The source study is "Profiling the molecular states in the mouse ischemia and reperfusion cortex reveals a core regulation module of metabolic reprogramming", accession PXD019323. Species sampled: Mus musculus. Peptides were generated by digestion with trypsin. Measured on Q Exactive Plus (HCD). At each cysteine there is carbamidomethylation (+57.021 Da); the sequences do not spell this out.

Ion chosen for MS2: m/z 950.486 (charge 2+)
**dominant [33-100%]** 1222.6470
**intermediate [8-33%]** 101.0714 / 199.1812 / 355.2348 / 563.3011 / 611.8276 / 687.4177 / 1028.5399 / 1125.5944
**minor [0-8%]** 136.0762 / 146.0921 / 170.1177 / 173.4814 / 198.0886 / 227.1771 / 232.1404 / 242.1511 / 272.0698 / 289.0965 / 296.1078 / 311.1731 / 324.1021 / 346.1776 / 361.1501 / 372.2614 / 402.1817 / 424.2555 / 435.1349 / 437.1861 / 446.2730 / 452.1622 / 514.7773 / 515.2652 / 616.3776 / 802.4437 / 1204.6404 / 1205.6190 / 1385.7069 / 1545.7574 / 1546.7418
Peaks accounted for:
101.0714  imm. Q
136.0762  imm. Y
199.1812  a2
227.1771  b2
232.1404  y2
242.1511  int. LQ
289.0965  int. QC
296.1078  int. CY-28
324.1021  int. CY
355.2348  b3
402.1817  int. LQC
446.2730  y3
452.1622  int. QCY
514.7773  y9(2+)
515.2652  b4
563.3011  y10(2+)
611.8276  y11(2+)
616.3776  y5
687.4177  y6
802.4437  y7
1028.5399  y9
1125.5944  y10
1204.6404  y11-18
1205.6190  y11-17
1222.6470  y11
1385.7069  y12
Suggested sequence: LLQCYPPPEDAAVK[hydroxyisobutyryl]GR (0.90)
Modified residues: hydroxyisobutyrylation on K14
Calculated mass: 1898.9560 Da
Share of listed intensity explained: 84%
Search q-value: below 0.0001
From protein: AP-2 complex subunit alpha-1 (Ap2a1, P17426)
Residues: 264-279
Organism: Mus musculus
Precursor neutral mass: 1898.957 Da
Residues the ladder does not order: P8-E9, A12-V13, G15-R16